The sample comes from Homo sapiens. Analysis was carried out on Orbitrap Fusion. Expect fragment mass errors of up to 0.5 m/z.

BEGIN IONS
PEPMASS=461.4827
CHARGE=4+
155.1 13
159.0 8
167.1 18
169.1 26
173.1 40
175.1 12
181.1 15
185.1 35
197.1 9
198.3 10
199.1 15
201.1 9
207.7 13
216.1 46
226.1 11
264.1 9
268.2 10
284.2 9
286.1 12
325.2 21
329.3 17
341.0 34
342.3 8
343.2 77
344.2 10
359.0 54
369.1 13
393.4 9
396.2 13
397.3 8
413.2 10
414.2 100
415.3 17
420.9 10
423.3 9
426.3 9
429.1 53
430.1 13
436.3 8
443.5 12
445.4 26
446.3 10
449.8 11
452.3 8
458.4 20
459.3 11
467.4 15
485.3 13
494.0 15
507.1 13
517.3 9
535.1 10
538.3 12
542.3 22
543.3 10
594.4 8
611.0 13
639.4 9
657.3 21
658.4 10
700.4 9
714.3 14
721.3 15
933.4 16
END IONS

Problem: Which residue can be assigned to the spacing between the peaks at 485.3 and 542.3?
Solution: A difference of 57.0 is observed; it matches glycine (G), residue mass 57.0.

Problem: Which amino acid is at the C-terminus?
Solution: Residue: arginine (R).

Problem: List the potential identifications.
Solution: SQLGAHHTTPVGDGAAGTR(+10.01)
Assignment confidence: firm

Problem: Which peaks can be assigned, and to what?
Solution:
y1-H2O 167.1
y1 185.1
b2-NH3 199.1
b2 216.1
y2-H2O 268.2
y2 286.1
y3-H2O 325.2
b3 or y7++ 329.3
y3 343.2
y4-H2O or b12+++ 396.2
y4 414.2
y4 isotope 415.3
b9-H2O++ 458.4
b9++ or y5-H2O 467.4
y5 485.3
y6 542.3
y6 isotope 543.3
y7 657.3
y7 isotope 658.4
y8 714.3
b9 933.4

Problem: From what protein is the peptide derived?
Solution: Transmembrane protein 41B (TMEM41B, Q5BJD5), residues 10 to 28.

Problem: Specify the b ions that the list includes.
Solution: b2 and b9.

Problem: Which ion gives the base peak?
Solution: Peak m/z 414.2 -> y4: the last 4 residues (AGTR), charge 1+.